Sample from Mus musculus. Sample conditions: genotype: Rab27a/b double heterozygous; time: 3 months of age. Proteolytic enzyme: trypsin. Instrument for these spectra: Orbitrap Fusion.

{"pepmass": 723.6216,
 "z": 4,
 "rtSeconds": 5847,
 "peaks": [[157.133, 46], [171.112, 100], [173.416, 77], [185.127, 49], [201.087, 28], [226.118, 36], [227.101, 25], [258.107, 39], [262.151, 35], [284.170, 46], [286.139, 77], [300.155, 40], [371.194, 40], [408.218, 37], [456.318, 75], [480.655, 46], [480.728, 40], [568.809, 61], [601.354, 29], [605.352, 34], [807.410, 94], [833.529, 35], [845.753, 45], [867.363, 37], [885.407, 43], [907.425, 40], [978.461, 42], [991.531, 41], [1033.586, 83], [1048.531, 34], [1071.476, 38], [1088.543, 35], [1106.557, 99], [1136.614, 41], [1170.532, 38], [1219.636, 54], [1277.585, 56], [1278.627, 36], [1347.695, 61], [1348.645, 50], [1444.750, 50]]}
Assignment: VADALANAAGHLDDLPGALS(fo)ALSDLHAHK
Confidence in the match: low
Alternative assignments: none found
Neutral mass: 2890.457 Da
Assigned peaks:
| m/z | ion |
|---|---|
| 171.112 | b2 |
| 226.118 | internal PGA |
| 258.107 | internal ADA |
| 284.170 | y2 |
| 286.139 | b3 |
| 300.155 | internal DAL |
| 371.194 | internal ADAL |
| 605.352 | y5 |
| 807.410 | y7 |
| 991.531 | y9 |
| 1088.543 | y10-H2O |
| 1106.557 | y10 |
| 1219.636 | y11 |
| 1347.695 | y13 |
| 1444.750 | y14 |